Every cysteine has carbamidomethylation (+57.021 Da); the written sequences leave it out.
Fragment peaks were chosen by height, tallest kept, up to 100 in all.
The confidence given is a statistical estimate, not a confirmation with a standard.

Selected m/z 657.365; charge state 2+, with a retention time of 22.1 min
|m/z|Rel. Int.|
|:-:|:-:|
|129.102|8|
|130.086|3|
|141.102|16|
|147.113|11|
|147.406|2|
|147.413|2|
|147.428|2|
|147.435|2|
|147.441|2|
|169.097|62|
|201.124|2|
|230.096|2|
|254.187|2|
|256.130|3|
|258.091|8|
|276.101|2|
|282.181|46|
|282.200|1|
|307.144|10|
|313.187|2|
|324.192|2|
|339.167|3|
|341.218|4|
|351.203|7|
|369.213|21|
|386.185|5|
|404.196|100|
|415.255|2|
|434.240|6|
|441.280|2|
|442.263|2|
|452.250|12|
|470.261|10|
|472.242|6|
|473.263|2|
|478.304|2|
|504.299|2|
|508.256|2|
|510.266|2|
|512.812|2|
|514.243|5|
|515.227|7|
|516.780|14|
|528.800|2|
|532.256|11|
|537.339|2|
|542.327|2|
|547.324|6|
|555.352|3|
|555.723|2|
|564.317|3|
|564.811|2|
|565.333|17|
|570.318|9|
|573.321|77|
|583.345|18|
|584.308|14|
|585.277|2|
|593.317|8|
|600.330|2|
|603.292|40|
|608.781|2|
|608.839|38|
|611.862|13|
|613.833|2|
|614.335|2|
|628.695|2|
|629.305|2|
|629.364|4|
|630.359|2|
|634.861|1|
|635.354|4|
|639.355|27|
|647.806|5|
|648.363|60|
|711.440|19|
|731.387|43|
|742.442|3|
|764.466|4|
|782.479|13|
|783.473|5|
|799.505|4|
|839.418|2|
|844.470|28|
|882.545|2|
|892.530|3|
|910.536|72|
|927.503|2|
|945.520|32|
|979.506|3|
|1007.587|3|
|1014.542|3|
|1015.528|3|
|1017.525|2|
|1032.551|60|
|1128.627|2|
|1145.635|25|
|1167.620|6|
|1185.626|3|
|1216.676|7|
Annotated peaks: {"y1": 147.113, "y2": 307.144, "y3": 404.196, "y4": 532.256, "y5": 603.292, "y6": 731.387, "y7": 844.470, "y8": 945.520, "y8 2+": 473.263, "y9": 1032.551, "y9 2+": 516.780, "y10": 1145.635, "y10 2+": 573.321, "y11": 1216.676, "y11 2+": 608.839, "b2": 169.097, "b3": 282.181, "b4": 369.213, "b5": 470.261, "b6": 583.345, "b7": 711.440, "b8": 782.479, "b9": 910.536, "b10": 1007.587, "b10 2+": 504.299, "b11": 1167.620, "b11 2+": 584.308, "y1-H2O": 129.102, "y1-NH3": 130.086, "y3-H2O": 386.185, "y4-H2O": 514.243, "y4-NH3": 515.227, "y8-H2O": 927.503, "y9-H2O": 1014.542, "y9-NH3": 1015.528, "y10-H2O 2+": 564.317, "y10-NH3 2+": 564.811, "y11-NH3 2+": 600.330, "b4-H2O": 351.203, "b5-H2O": 452.250, "b6-H2O": 565.333, "b8-H2O": 764.466, "b9-H2O": 892.530, "a2": 141.102, "a3": 254.187, "a4": 341.218, "a5": 442.263, "a6": 555.352, "a9": 882.545, "parent-H2O 2+": 648.363, "internal LS": 201.124, "internal PC-CO": 230.096, "internal PC": 258.091, "internal LSTL": 415.255, "internal LKAQ": 441.280}
Likeliest peptide: PALSTLKAQPCK
P(correct): 99%
Elemental formula: C57H100N16O17S
Calculated monoisotopic mass: 1312.7173 Da
Precursor neutral mass: 1312.715 Da
Order taken from the database: none

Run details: Experimental condition: run type: standard. Fragmentation: HCD. Material: synthetic peptides.